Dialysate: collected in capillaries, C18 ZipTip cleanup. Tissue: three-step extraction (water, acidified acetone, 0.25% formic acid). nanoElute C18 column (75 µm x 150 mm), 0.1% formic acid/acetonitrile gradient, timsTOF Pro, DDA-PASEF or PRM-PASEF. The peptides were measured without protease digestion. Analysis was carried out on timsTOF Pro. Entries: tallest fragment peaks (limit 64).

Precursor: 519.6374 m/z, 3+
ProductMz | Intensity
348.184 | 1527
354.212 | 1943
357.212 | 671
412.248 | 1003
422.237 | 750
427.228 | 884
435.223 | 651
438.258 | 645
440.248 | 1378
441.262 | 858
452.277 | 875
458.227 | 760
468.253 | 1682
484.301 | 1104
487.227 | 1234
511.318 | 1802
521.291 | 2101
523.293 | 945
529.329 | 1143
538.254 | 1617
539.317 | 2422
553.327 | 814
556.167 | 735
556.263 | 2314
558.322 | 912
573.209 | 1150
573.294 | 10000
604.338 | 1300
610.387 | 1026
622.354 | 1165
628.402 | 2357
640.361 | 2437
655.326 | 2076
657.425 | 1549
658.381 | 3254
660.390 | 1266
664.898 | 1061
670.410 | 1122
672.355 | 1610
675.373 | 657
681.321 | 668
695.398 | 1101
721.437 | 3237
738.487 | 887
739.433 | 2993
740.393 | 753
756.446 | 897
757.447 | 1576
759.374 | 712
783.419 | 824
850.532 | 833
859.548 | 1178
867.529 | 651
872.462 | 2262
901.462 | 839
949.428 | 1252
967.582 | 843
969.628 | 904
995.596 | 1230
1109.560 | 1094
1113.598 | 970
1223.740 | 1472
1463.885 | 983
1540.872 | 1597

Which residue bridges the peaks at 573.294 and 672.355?
Measured gap 99.061 versus residue mass 99.068: a match to valine (V).

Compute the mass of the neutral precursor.
The calculation (m/z − 1.00728) × 3 returns 1555.890 Da.

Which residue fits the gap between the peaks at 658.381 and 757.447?
Gap of 99.066 observed, consistent with residue mass 99.068 for valine (V).

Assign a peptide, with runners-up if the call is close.
1) EVKTVTVKVPQKNS, 99%

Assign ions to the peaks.
348.18 is y3; 573.29 is y5; 672.36 is y6; 664.90 is y12++; 357.21 is b3; 658.38 is b6; 757.45 is b7; 458.23 is y4-H2O; 556.26 is y5-NH3; 441.26 is y8-H2O++; 440.25 is b4-H2O; 539.32 is b5-H2O; 640.36 is b6-H2O; 739.43 is b7-H2O; 867.53 is b8-H2O; 967.58 is b9-NH3; 484.30 is b9-NH3++; 354.21 is PQK internal; 468.25 is PQKN internal

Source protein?
Aldehyde dehydrogenase, mitochondrial (Aldh2, P47738), residues 506 to 519.